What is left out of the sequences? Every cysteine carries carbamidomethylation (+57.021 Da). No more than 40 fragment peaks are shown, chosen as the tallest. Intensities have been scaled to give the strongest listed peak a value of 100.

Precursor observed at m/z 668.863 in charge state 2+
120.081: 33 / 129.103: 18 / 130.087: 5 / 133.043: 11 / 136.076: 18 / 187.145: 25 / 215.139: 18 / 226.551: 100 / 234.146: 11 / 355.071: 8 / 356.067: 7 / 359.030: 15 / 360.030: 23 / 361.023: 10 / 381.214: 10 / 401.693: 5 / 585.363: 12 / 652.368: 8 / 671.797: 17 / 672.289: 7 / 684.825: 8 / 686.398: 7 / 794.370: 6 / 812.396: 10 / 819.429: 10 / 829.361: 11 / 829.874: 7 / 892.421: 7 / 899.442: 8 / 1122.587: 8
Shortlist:
1. TLFSMATPEVLK (90%)
Theoretical neutral mass: 1335.7108 Da
Matched intensity: 29%
Cleavages seen: 3 of 11
Protein: Isochorismatase-like domain-containing protein (FOMPIDRAFT_1047103, S8EIG1)
Neutral mass: 1335.711 Da
Labelled peaks:
585.363,y5
686.398,y6
1122.587,y10
215.139,b2
129.103,y1-H2O
130.087,y1-NH3
187.145,a2
120.081,imm F

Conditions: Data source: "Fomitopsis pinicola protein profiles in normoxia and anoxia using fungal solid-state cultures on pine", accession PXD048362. The sample originates from Fomitopsis pinicola. The proteins were cleaved with trypsin. Source instrument: Orbitrap Exploris 480.